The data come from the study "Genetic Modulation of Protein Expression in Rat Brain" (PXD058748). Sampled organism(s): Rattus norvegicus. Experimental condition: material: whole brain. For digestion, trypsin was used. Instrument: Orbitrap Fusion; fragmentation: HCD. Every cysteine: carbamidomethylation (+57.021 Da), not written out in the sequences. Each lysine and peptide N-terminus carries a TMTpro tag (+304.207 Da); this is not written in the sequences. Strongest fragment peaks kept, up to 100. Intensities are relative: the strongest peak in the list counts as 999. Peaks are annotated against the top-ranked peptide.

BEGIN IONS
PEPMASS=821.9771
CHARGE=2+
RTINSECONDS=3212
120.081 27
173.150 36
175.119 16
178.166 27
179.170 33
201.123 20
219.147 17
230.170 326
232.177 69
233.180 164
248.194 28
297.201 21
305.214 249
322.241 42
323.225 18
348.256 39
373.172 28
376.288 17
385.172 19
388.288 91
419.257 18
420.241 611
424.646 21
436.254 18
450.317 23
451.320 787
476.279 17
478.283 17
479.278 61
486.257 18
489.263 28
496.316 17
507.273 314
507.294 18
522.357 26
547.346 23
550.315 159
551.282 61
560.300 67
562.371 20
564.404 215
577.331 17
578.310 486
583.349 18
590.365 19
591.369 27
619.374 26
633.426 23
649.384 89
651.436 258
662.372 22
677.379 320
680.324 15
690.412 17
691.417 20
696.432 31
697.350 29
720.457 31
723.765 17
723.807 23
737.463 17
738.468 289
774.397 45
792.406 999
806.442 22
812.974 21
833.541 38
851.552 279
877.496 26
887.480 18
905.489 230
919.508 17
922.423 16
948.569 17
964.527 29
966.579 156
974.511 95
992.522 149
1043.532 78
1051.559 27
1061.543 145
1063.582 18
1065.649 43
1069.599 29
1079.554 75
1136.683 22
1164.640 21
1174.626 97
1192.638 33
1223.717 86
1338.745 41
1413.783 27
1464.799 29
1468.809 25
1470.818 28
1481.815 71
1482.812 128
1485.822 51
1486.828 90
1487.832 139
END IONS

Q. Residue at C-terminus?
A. The residue is lysine (K).

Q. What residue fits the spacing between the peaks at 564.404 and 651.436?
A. gap=87.032; residue=serine (S); residue mass=87.032

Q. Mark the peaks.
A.
* 451.32 = y1+ +K
* 564.40 = y2+ +L
* 651.44 = y3+ +S
* 738.47 = y4+ +S
* 851.55 = y5+ +L
* 966.58 = y6+ +D
* 1065.65 = y7+ +V
* 1136.68 = y8+ +A
* 1223.72 = y9+ +S
* 420.24 = b1+ +D
* 507.27 = b2+ +S
* 578.31 = b3+ +A
* 677.38 = b4+ +V
* 792.41 = b5+ +D
* 905.49 = b6+ +L
* 992.52 = b7+ +S
* 1079.55 = b8+ +S
* 1192.64 = b9+ +L
* 633.43 = y3-H2O+
* 720.46 = y4-H2O+
* 833.54 = y5-H2O+
* 948.57 = y6-H2O+
* 489.26 = b2-H2O+
* 560.30 = b3-H2O+
* 774.40 = b5-H2O+
* 887.48 = b6-H2O+
* 974.51 = b7-H2O+
* 1061.54 = b8-H2O+
* 1174.63 = b9-H2O+
* 479.28 = a2+
* 550.32 = a3+
* 649.38 = a4+
* 877.50 = a6+
* 964.53 = a7+
* 1051.56 = a8+
* 1164.64 = a9+
* 812.97 = precursor-H2O++
* 201.12 = LS internal
* 373.17 = SAVD internal
* 305.21 = tag ion

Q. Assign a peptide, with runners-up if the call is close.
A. DSAVDLSSLK, probability 0.99

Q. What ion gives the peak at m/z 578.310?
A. At m/z 578.310 the ion is b3+, which denotes the first 3 residues (DSA), charge 1+.